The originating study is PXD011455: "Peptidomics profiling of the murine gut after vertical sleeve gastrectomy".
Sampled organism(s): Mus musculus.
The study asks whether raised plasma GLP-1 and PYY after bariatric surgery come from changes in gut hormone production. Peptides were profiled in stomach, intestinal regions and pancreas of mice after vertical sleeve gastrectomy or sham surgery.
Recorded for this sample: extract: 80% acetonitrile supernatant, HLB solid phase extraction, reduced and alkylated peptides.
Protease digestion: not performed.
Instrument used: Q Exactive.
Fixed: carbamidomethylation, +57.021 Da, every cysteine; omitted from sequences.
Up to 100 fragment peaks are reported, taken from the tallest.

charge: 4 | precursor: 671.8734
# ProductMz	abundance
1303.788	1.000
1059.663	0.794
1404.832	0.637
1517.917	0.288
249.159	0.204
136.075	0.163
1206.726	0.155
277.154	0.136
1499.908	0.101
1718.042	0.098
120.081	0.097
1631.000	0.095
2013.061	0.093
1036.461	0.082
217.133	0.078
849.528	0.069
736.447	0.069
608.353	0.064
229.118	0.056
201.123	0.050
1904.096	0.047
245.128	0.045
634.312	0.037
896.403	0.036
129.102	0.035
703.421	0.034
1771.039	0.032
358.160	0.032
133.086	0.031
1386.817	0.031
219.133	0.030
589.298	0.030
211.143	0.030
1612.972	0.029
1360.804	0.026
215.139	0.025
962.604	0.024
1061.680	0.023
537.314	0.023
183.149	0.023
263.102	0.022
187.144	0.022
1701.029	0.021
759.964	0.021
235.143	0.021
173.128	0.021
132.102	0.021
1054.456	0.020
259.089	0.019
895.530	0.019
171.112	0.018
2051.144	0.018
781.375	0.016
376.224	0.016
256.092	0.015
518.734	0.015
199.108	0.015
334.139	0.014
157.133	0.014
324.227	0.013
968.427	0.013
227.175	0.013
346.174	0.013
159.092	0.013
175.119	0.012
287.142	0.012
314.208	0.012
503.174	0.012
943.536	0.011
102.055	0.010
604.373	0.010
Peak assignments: 102.055 [imm. E], 120.081 [imm. F], 136.075 [imm. Y], 171.112 [internal TP-CO], 173.128 [internal SL-CO], 175.119 [y1], 183.149 [internal PL-CO], 187.144 [internal LT-CO], 199.108 [internal TP], 201.123 [internal SL], 211.143 [internal PL], 215.139 [internal LT], 217.133 [internal PF-CO], 227.175 [internal LL], 229.118 [internal VE], 245.128 [internal PF], 249.159 [a2], 263.102 [internal FD], 277.154 [b2], 314.208 [internal SLL], 324.227 [internal PLL], 334.139 [internal FDA], 346.174 [internal TPF], 358.160 [internal VEE], 376.224 [b3], 537.314 [y4], 608.353 [y5], 634.312 [b5], 736.447 [y6], 781.375 [b6], 849.528 [y7], 896.403 [b7], 943.536 [y17-H2O 2+], 962.604 [y8], 1036.461 [b9-H2O], 1059.663 [y9], 1206.726 [y10], 1303.788 [y11], 1386.817 [y12-H2O], 1404.832 [y12], 1499.908 [y13-H2O], 1517.917 [y13], 1612.972 [y14-H2O], 1631.000 [y14], 1718.042 [y15], 1904.096 [y17], 2051.144 [y18]
Best hit: LYVEEFDASLLTPFPLLKAFKSR (0.99)
Modified residues: none
Mass error: +0.7 ppm
Matched intensity: 89%
Bond coverage: 18 of 22
Stretches of unproven order: L1-Y2, F20-S22